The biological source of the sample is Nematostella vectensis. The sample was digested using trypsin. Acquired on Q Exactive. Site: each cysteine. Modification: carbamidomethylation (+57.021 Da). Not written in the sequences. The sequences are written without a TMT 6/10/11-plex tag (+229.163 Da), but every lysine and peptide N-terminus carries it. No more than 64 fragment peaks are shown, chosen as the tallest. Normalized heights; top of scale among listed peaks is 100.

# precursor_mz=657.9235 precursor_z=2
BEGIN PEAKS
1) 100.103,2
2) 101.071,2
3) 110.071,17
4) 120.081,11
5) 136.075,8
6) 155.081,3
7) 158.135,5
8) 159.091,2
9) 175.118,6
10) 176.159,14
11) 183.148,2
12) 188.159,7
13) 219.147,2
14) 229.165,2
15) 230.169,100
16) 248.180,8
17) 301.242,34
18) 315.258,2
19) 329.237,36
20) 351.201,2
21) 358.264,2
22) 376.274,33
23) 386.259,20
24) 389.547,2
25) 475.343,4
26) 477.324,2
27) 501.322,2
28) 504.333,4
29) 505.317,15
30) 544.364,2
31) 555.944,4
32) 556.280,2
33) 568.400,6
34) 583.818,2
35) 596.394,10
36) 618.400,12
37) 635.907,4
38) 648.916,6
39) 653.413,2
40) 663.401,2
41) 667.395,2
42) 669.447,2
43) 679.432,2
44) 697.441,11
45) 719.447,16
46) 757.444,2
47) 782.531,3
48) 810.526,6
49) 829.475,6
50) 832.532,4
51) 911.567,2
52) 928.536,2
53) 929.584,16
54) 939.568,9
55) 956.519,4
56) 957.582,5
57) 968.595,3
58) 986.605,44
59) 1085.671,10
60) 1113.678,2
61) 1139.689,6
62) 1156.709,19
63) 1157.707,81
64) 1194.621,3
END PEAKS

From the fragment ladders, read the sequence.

Precursor (2+) at m/z 657.9235: neutral mass 1313.832 Da.

y ladder from the C-terminus, baseline water + proton = 19.018:
y1 376.274: +357.256 = K(+229.16)
y2 505.317: +129.043 = E
y3 618.400: +113.083 = L/I
y4 719.447: +101.047 = T
y5 832.532: +113.085 = L/I
y6 929.584: +97.052 = P
y7 986.605: +57.021 = G
Last y ion to MH+: 328.23 = V with the terminal +229.16

For the b series, read from the N-terminus and start from a proton (1.007):
b1 329.237: +328.230 = V with the terminal +229.16
b2 386.259: +57.022 = G
b4 596.394: +210.135 = perhaps L/I + P (order unknown)
b5 697.441: +101.047 = T
b6 810.526: +113.085 = L/I
b7 939.568: +129.042 = E
Mass difference, last b ion to MH+ minus H2O: 357.26 = K(+229.16)

The matched sequence, VGPLTLEK, has a theoretical mass of 1313.832 Da. The mass differences alone cannot distinguish L from I.

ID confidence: confident
Ion assignments: 155.081: GP internal | 230.169: intact tag | 301.242: a1 | 329.237: b1 | 358.264: a2 | 376.274: y1 | 386.259: b2 | 505.317: y2 | 568.400: a4 | 596.394: b4 | 618.400: y3 | 648.916: parent-H2O 2+ | 669.447: a5 | 679.432: b5-H2O | 697.441: b5 | 719.447: y4 | 782.531: a6 | 810.526: b6 | 832.532: y5 | 911.567: y6-H2O | 929.584: y6 | 939.568: b7 | 968.595: y7-H2O | 986.605: y7